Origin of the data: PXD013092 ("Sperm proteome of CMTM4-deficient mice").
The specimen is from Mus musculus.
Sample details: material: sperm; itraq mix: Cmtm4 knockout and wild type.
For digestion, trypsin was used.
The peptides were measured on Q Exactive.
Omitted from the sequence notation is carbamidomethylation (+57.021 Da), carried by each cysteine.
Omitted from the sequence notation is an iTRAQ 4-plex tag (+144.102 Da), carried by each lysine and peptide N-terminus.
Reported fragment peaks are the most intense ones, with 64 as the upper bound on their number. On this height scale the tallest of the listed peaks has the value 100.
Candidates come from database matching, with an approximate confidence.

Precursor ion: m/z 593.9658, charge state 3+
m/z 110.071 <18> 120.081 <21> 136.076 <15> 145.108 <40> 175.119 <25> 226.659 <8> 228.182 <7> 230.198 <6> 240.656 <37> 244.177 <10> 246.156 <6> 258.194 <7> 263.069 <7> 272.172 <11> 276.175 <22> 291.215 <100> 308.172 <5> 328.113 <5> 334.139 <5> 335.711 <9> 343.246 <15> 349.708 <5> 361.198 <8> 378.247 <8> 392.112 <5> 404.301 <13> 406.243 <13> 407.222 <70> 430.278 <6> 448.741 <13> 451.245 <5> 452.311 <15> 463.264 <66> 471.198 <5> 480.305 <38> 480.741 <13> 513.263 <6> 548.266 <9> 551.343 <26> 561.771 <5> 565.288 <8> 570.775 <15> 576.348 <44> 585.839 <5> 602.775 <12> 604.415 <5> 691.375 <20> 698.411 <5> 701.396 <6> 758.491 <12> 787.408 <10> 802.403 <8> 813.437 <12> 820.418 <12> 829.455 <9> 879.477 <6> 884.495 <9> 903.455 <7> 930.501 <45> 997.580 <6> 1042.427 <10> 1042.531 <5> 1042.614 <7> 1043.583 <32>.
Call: VVHAFDM[Oxidation]EDLGDK
Certainty: confident, 99%
Mods: oxidation on M7
Monoisotopic mass: 1778.8753 Da
Precursor error: +0.2 ppm
Matched intensity: 64%
Protein: CDGSH iron-sulfur domain-containing protein 1 (Cisd1, Q91WS0)
Position in protein: 56-68
Taxon: Mus musculus
Neutral mass: 1778.876 Da
Residues whose order the peaks leave open: none
Marked peaks: 110.071 [immonium H], 120.081 [immonium F], 145.108 [whole tag], 240.656 [b3^2], 244.177 [b1], 263.069 [internal DM[Oxidation]], 276.175 [b4^2], 291.215 [y1], 308.172 [internal VHA], 334.139 [internal AFD], 343.246 [b2], 349.708 [b5^2], 392.112 [internal DM[Oxidation]E], 406.243 [y2], 407.222 [b6^2], 452.311 [a3], 463.264 [y3], 471.198 [internal HAFD], 480.305 [b3], 480.741 [b7^2], 551.343 [b4], 576.348 [y4], 602.775 [b9^2], 691.375 [y5], 698.411 [b5], 802.403 [y6-18], 813.437 [b6], 820.418 [y6], 903.455 [y7-64]